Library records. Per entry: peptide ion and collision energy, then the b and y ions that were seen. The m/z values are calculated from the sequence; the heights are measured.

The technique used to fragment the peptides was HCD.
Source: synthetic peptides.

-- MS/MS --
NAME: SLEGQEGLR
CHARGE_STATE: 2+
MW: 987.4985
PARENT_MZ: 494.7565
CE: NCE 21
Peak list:
175.119 → 5 y1+
201.123 → 57 b2+
288.203 → 4 y2+
330.166 → 19 b3+
345.224 → 14 y3+
387.187 → 3 b4+
394.698 → 24 y7++
451.241 → 7 y8++
474.267 → 16 y4+
515.246 → 3 b5+
602.326 → 7 y5+
644.289 → 3 b6+
659.347 → 63 y6+
788.390 → 100 y7+

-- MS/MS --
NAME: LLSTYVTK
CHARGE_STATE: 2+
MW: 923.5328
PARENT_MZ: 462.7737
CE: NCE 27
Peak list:
147.113 → 1 y1+
227.175 → 17 b2+
248.160 → 8 y2+
347.229 → 4 y3+
510.292 → 4 y4+
611.340 → 6 y5+
698.372 → 100 y6+
811.456 → 20 y7+

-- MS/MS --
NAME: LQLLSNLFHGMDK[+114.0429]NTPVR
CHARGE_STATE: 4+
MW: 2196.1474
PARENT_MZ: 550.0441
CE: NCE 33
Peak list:
175.119 → 38 y1+
186.124 → 7 y3++
242.150 → 100 b2+
274.187 → 4 y2+
315.170 → 19 y7+++
355.234 → 19 b3+
371.240 → 86 y3+
414.738 → 6 y6++
468.318 → 2 b4+
472.288 → 24 y4+
510.261 → 2 y12+++
555.350 → 1 b5+
566.282 → 4 y9++
577.286 → 5 y14+++
586.331 → 26 y5+
609.645 → 3 b15+++
614.981 → 3 y15+++
634.812 → 37 y10++
708.346 → 21 y11++
764.888 → 12 y12++
782.477 → 2 b7+
821.910 → 16 y13++
828.469 → 8 y6+
865.426 → 90 y14++
913.965 → 7 b15++
921.968 → 21 y15++
943.496 → 6 y7+
1074.536 → 4 y8+
1131.557 → 21 y9+
1268.616 → 10 y10+
1415.685 → 3 y11+

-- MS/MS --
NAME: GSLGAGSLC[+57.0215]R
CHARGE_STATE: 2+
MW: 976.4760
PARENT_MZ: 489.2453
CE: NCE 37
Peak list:
145.061 → 4 b2+
175.119 → 11 y1+
258.145 → 3 b3+
315.166 → 3 b4+
335.150 → 5 y2+
386.203 → 2 b5+
448.234 → 6 y3+
535.266 → 10 y4+
592.287 → 52 y5+
663.324 → 30 y6+
720.346 → 100 y7+
833.430 → 6 y8+

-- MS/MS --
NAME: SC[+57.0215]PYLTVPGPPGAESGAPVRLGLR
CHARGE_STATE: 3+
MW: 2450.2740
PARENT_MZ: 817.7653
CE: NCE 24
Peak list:
248.070 → 5 b2+
508.186 → 3 b4+
621.270 → 4 b5+
722.318 → 2 b6+
738.918 → 2 y15++
767.428 → 2 y16++
815.955 → 100 y17++
821.386 → 3 b7+
865.489 → 10 y18++
916.013 → 18 y19++
972.555 → 6 y20++
1054.087 → 2 y21++
1102.613 → 10 y22++

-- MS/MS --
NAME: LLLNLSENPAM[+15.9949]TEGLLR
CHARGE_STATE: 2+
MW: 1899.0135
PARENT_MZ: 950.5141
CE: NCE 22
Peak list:
175.119 → 24 y1+
227.175 → 28 b2+
288.203 → 24 y2+
340.259 → 13 b3+
401.287 → 4 y3+
454.302 → 51 b4+
458.309 → 27 y4+
567.386 → 50 b5+
587.351 → 12 y5+
654.419 → 13 b6+
667.324 → 3 y12++
688.399 → 27 y6+
723.867 → 5 y13++
780.888 → 26 y14++
783.461 → 20 b7+
835.434 → 13 y7+
837.430 → 40 y15++
893.972 → 3 y16++
897.504 → 36 b8+
906.471 → 7 y8+
994.557 → 2 b9+
1003.524 → 100 y9+
1065.594 → 3 b10+
1117.567 → 49 y10+
1212.629 → 5 b11+
1246.610 → 25 y11+
1313.677 → 2 b12+
1333.642 → 60 y12+
1442.720 → 4 b13+
1446.726 → 14 y13+
1499.741 → 1 b14+
1560.769 → 9 y14+
1612.825 → 3 b15+
1725.909 → 3 b16+

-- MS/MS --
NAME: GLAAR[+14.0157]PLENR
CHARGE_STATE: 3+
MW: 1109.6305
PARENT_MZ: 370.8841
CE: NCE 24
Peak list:
171.113 → 5 b2+
289.162 → 4 y2+
399.733 → 1 y6++
435.251 → 13 y7++
470.770 → 100 y8++
628.341 → 3 y5+

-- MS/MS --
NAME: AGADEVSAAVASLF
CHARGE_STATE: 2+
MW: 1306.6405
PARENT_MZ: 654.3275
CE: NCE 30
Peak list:
129.066 → 6 b2+
166.086 → 84 y1+
200.103 → 6 b3+
279.170 → 62 y2+
315.130 → 18 b4+
366.202 → 8 y3+
437.239 → 14 y4+
444.173 → 17 b5+
536.308 → 8 y5+
543.241 → 31 b6+
630.273 → 13 b7+
701.310 → 36 b8+
772.347 → 100 b9+
871.416 → 69 b10+
942.453 → 20 b11+
1029.485 → 10 b12+

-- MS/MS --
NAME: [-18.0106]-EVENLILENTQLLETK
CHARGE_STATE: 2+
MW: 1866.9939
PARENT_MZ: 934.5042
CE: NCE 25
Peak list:
147.113 → 3 y1+
248.160 → 17 y2+
340.150 → 2 b3+
377.203 → 19 y3+
454.193 → 29 b4+
490.287 → 11 y4+
567.277 → 100 b5+
603.371 → 7 y5+
651.369 → 1 y11++
680.361 → 47 b6+
707.911 → 1 y12++
731.430 → 5 y6+
793.445 → 11 b7+
829.454 → 1 y14++
832.477 → 5 y7+
922.488 → 4 b8+
946.520 → 19 y8+
1075.563 → 32 y9+
1137.579 → 6 b10+
1188.647 → 68 y10+
1265.637 → 1 b11+
1301.731 → 26 y11+
1378.721 → 7 b12+
1414.815 → 2 y12+
1491.805 → 1 b13+

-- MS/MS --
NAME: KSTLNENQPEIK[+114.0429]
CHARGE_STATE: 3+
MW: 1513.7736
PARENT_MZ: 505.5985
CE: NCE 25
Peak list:
131.081 → 1 y1++
216.134 → 3 b2+
261.156 → 37 y1+
272.658 → 4 b5++
300.671 → 27 y4++
317.182 → 4 b3+
337.179 → 3 b6++
374.240 → 29 y2+
394.201 → 31 b7++
430.266 → 13 b4+
458.230 → 27 b8++
503.282 → 3 y3+
506.757 → 2 b9++
544.309 → 11 b5+
571.278 → 4 b10++
600.335 → 100 y4+
627.820 → 1 b11++
673.352 → 21 b6+
693.847 → 1 y11++
728.394 → 2 y5+
787.394 → 20 b7+
842.437 → 1 y6+
915.453 → 30 b8+
1141.548 → 4 b10+

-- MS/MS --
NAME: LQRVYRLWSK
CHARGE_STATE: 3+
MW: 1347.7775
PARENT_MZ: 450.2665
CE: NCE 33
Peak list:
147.113 → 57 y1+
234.145 → 26 y2+
242.150 → 13 b2+
398.251 → 11 b3+
408.746 → 79 b6++
420.224 → 6 y3+
426.740 → 3 y6++
465.288 → 29 b7++
476.274 → 3 y7++
533.308 → 8 y4+
554.325 → 24 y8++
558.327 → 68 b8++
601.843 → 100 b9++
618.354 → 37 y9++
660.383 → 5 b5+
852.473 → 6 y6+